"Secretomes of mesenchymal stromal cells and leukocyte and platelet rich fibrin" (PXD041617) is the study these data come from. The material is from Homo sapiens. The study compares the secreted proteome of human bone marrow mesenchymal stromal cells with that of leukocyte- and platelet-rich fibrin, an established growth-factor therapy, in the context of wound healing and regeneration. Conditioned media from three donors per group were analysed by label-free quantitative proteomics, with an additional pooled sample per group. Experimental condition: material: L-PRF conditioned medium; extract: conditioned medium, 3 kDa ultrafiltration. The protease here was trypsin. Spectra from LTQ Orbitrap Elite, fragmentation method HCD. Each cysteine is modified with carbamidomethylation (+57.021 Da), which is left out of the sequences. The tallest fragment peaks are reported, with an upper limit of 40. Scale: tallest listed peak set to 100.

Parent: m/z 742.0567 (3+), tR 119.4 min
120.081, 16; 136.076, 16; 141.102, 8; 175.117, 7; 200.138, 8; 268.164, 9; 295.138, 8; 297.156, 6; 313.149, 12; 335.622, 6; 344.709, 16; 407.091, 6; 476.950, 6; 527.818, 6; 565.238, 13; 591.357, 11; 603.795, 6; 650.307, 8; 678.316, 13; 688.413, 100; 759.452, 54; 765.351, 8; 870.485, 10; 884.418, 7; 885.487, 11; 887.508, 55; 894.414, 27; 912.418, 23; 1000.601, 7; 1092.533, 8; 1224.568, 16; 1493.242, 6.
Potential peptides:
#1 TYYHLSFPTNIQAPAVVFR	99%
Modified residues: none
Chemical formula: C106H154N26O27
Precursor mass error: +0.3 ppm
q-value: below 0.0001
Source protein: Isoform C of Fibulin-1 (FBLN1, P23142-4)
Location: 587-605
Taxon: Homo sapiens
Specificity: one end was not made by the enzyme
Order taken from the database: T1-H4, P8-N10, A15-F18
Marked peaks:
120.081, 16 Imm-F; 136.076, 16 Imm-Y; 141.102, 8 unknown; 175.117, 7 y(1); 200.138, 8 unknown; 268.164, 9 internal-PAV; 295.138, 8 internal-PTN-18; 297.156, 6 internal-QAP; 313.149, 12 internal-PTN; 335.622, 6 unknown; 344.709, 16 y(6)^2; 407.091, 6 unknown; 476.950, 6 unknown; 527.818, 6 unknown; 565.238, 13 b(4); 591.357, 11 y(5); 603.795, 6 unknown; 650.307, 8 unknown; 678.316, 13 b(5); 688.413, 100 y(6); 759.452, 54 y(7); 765.351, 8 b(6); 870.485, 10 y(8)-17; 884.418, 7 unknown; 885.487, 11 unknown; 887.508, 55 y(8); 894.414, 27 b(7)-18; 912.418, 23 b(7); 1000.601, 7 y(9); 1092.533, 8 unknown; 1224.568, 16 b(10); 1493.242, 6 unknown.